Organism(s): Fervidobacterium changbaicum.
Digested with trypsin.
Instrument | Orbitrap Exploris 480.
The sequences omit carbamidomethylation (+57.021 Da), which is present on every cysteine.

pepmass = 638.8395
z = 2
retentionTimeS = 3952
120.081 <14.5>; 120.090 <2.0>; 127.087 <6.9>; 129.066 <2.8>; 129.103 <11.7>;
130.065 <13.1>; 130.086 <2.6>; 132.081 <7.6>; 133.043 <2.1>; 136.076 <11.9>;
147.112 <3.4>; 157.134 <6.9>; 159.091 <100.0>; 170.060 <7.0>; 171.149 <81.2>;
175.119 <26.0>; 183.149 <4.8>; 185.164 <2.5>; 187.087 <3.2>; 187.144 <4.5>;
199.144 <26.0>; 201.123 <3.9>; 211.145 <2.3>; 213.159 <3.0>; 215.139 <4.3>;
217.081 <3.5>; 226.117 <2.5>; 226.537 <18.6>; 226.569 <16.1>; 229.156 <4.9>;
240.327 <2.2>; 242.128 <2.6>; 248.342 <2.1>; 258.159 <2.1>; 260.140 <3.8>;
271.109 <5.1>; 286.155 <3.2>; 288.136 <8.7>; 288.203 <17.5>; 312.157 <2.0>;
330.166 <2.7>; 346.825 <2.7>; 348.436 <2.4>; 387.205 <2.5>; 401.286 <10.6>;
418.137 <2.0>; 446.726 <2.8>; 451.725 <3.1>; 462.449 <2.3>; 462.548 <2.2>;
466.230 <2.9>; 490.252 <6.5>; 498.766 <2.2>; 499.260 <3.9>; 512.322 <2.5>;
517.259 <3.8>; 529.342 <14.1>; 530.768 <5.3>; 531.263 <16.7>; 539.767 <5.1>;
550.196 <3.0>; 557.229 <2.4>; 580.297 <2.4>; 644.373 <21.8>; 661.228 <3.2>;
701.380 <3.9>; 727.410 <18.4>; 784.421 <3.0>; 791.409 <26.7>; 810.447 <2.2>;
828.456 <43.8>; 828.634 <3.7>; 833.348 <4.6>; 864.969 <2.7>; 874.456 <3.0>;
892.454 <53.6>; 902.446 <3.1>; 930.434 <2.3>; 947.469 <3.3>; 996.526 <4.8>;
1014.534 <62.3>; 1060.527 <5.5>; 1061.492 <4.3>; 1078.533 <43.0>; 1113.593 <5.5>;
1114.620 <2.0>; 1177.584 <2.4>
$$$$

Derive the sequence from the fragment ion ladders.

The precursor m/z of 638.8395 at charge 2+ translates to a neutral mass of 1275.664 Da.

The y series is read from the C-terminus and starts from water plus a proton (19.018):
y1 175.119: +156.101 = R
y2 288.203: +113.084 = L/I
y3 401.286: +113.083 = L/I
y4 529.342: +128.056 = Q
y5 644.373: +115.031 = D
y6 791.409: +147.036 = M(+15.99)
y7 892.454: +101.045 = T
y8 1078.533: +186.079 = W
Step from the last y ion to MH+: 198.14 = tentatively V + V

These singly charged ions give only part of the sequence: <198.14>WTM[Oxidation]DQLLR. L is written for L/I.

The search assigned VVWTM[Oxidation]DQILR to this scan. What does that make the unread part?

VV weighs 198.137, for the gap of 198.14.
Calculated mass 1275.665 Da; observed 1275.664 Da.

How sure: almost certain, 99%
Fragment matches:
159.091,immonium W
171.149,a2
1014.534,y8-CH4SO
892.454,y7
828.456,y7-CH4SO
1078.533,y8
791.409,y6
175.119,y1
199.144,b2
644.373,y5
727.410,y6-CH4SO
288.203,y2
531.263,y8-NH3++
529.342,y4
401.286,y3
288.136,int WT
1060.527,y8-H2O
530.768,y8-H2O++
539.767,y8++
260.140,int WT-CO
286.155,int VW
550.196,int WTM[Oxidation]D
446.726,y7++
387.205,y6-H2O++
512.322,y4-NH3
580.297,y9-H2O++
258.159,int VW-CO